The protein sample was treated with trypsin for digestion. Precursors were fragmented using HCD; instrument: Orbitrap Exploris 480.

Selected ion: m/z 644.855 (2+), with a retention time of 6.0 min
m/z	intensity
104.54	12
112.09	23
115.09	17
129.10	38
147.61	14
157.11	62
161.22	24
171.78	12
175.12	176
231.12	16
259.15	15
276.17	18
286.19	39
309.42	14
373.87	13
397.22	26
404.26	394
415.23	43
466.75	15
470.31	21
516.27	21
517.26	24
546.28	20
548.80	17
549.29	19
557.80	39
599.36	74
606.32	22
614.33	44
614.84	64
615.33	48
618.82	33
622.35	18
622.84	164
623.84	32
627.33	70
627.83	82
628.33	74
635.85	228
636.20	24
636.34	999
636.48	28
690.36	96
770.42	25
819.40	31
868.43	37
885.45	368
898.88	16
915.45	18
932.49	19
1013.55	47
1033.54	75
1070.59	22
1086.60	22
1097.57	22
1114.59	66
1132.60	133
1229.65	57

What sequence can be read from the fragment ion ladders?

The neutral mass of the precursor (m/z 644.855, 2+) is 1287.695 Da.

y series, C-terminal end first, starting from the mass of water plus a proton (19.018):
y1 175.12: +156.10 = R
y2 276.17: +101.05 = T
y3 404.26: +128.09 = K
y ion 690.36: +286.10 = a gap that this step does not resolve
y ion 819.40: +129.04 = E
y ion 932.49: +113.09 = L/I
y ion 1033.54: +101.05 = T
y ion 1132.60: +99.06 = V
From the last y ion to the whole peptide (MH+): 156.10 = R

Reading from the N-terminal end, the b series starts at a proton (1.007):
b ion 470.31: +469.30 = a gap that this step does not resolve
b ion 599.36: +129.05 = E
b ion 770.42: +171.06 = perhaps G + N (order unknown)
b ion 885.45: +115.03 = D
b ion 1013.55: +128.10 = K
b ion 1114.59: +101.04 = T
MH+ less water exceeds the last b ion by 156.10, corresponding to R

So far the sequence reads RVTLE[171.06]DKTR, with masses in place of the unread parts. Mass does not tell L from I, so L stands for either.

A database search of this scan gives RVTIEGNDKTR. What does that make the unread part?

The gap of 171.06 is GN, calculated 171.064.
The peptide's calculated mass is 1287.690 Da.

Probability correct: 0.99
Peak annotations: 175.12 = y1 | 276.17 = y2 | 404.26 = y3 | 690.36 = y6 | 819.40 = y7 | 932.49 = y8 | 466.75 = y8(2+) | 1033.54 = y9 | 1132.60 = y10 | 470.31 = b4 | 599.36 = b5 | 770.42 = b7 | 885.45 = b8 | 1013.55 = b9 | 1114.59 = b10 | 557.80 = b10(2+) | 157.11 = y1-H2O | 259.15 = y2-NH3 | 615.33 = y5-H2O | 915.45 = y8-NH3 | 868.43 = b8-NH3 | 1097.57 = b10-NH3 | 548.80 = b10-H2O(2+) | 549.29 = b10-NH3(2+) | 1086.60 = a10 | 635.85 = precursor-H2O(2+) | 636.34 = precursor-NH3(2+) | 112.09 = imm R-NH3